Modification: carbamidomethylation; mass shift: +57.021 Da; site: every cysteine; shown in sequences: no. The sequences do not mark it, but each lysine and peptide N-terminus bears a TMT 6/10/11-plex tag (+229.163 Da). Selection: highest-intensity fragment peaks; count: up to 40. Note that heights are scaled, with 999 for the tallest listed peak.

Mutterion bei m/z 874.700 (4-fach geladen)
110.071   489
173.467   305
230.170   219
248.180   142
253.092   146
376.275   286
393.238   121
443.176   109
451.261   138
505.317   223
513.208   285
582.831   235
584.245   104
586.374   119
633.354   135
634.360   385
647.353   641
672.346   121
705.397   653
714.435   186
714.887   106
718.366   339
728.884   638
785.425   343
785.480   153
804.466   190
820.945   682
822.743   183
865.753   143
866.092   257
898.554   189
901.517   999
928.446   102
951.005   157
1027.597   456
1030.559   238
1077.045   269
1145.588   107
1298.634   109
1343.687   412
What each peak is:
376.275,y1
505.317,y2
634.360,y3
705.397,y4
804.466,y5
901.517,y6
451.261,y6^2+
1030.559,y7
1145.588,y8
1343.687,y10
672.346,y10^2+
928.446,y14^2+
586.374,b4
714.435,b5
898.554,b7
1027.597,b8
582.831,b9^2+
647.353,b10^2+
728.884,b11^2+
785.425,b12^2+
820.945,b13^2+
951.005,b15^2+
1077.045,b17^2+
718.366,b17^3+
822.743,b20^3+
865.753,b21^3+
253.092,int. HD
443.176,int. PTDE
513.208,int. PYHD
110.071,imm(H)
230.170,whole tag
866.092,b21^3+ isotope
Leading candidate: ITAAQALEHEYLAPYHDPTDEPVAEEK
Certainty: confident
PTMs: only the fixed ones
Formula: C151[13C]8H241N35[15N]2O51
Theoretical neutral mass: 3494.7611 Da
Intensity explained: 89%
Backbone bonds with an ion: 19 of 26
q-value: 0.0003
Source protein: Mitogen-activated protein kinase (CTHT_0039110, G0S3W4)
Position in protein: 288-314
Organism: Chaetomium thermophilum
Precursor neutral mass: 3494.771 Da
Order taken from the database: I1-A4, A6-L7, P14-Y15, H16-D17, P18-T19

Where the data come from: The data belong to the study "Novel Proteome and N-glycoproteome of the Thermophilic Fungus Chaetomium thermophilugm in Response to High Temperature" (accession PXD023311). The sample derives from Thermochaetoides thermophila. Experimental condition: strain: CGMCC 3.17990; material: mycelium; medium: CCM medium; time: 3 days growth; temperature: 30, 50 and 55 °C mixed in one TMT set; fraction: 4. Peptides were produced with trypsin as the protease. Acquisition: HCD on Q Exactive Plus.